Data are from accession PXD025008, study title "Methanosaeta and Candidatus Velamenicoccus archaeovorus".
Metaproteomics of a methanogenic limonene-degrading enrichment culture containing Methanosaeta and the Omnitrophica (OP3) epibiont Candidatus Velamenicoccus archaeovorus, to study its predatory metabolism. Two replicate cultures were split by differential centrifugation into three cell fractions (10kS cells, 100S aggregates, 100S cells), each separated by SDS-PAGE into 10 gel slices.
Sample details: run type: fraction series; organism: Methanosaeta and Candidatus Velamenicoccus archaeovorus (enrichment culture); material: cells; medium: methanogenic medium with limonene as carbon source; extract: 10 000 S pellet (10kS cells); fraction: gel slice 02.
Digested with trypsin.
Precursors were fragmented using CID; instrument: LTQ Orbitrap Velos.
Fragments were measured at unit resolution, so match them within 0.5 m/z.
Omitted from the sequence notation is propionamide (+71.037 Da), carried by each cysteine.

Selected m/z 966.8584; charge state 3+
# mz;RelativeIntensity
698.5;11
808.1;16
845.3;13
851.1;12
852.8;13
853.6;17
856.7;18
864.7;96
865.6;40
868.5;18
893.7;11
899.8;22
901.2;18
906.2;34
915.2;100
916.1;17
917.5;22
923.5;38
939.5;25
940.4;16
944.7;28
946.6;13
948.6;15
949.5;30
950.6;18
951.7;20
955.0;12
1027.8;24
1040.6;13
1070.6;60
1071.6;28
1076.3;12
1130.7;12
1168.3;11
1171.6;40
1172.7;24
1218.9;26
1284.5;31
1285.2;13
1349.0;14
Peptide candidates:
#1 RIVTEVPGVVSVTYNITPKPPSTMEAI [90%]
Modifications: none
Chemical formula: C130H216N32O40S
Monoisotopic mass: 2897.5572 Da
Error: -1.3 ppm
Cleavages seen: 9 of 26
Stretches of unproven order: R1-V6, P7-V9, V10-N15, P18-K19, P21-S22, T23-E25, A26-I27
Peaks accounted for:
* 698.5 = b(6)
* 808.1 = b(15)(2+)
* 845.3 = y(8)
* 864.7 = b(16)(2+)
* 899.8 = b(25)(3+)
* 906.2 = b(17)-H2O(2+)
* 915.2 = b(17)(2+)
* 923.5 = b(26)(3+) or a(9)
* 951.7 = b(9)
* 1027.8 = b(19)(2+)
* 1070.6 = y(10)
* 1071.6 = y(10) iso1
* 1076.3 = b(20)(2+)
* 1168.3 = b(22)(2+)
* 1171.6 = y(11)
* 1172.7 = y(11) iso1
* 1218.9 = b(23)(2+) or b(12)-H2O
* 1284.5 = b(24)(2+) or y(12)
* 1349.0 = b(25)(2+)